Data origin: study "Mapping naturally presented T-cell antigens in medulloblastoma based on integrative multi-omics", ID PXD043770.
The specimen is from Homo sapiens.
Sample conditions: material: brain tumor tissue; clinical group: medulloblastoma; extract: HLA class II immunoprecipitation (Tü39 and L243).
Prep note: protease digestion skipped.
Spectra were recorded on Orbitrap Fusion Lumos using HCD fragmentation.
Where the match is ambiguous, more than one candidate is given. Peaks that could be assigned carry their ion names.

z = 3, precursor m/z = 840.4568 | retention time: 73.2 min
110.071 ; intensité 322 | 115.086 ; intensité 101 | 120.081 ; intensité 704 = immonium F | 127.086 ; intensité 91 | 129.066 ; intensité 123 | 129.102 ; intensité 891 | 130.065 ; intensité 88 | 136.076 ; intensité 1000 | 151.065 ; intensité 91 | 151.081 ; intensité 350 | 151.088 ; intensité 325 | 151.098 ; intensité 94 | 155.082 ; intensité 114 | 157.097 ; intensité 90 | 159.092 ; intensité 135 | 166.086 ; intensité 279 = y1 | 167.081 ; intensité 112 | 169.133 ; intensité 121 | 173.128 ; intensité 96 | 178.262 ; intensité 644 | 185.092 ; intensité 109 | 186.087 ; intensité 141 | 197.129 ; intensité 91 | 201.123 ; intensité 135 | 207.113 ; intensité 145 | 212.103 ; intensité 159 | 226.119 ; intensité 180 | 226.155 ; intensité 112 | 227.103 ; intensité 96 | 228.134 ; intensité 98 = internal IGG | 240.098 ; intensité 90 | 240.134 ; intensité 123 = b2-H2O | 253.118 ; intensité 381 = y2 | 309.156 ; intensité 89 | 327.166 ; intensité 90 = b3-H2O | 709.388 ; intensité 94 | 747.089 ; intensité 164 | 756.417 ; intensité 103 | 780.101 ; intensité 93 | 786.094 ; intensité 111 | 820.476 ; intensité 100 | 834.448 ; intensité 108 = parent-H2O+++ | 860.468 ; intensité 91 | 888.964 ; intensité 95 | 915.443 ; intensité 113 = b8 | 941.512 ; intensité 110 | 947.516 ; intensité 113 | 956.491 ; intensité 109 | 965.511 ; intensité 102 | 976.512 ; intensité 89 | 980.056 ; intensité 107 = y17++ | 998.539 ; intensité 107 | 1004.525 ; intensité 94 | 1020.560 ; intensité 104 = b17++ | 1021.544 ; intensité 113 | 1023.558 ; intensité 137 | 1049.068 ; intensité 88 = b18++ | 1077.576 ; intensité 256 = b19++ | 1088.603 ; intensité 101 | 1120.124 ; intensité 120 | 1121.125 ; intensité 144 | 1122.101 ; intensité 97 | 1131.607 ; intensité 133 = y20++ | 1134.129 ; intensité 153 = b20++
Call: [Acetyl]-SKSESPKEPEQLRKLFIGGLSF
Confidence: 90%
Mods: acetylation on the N-terminus
Molecular formula: C114H183N29O35
Precursor mass error: +2.2 ppm
Bond coverage: 8 of 21
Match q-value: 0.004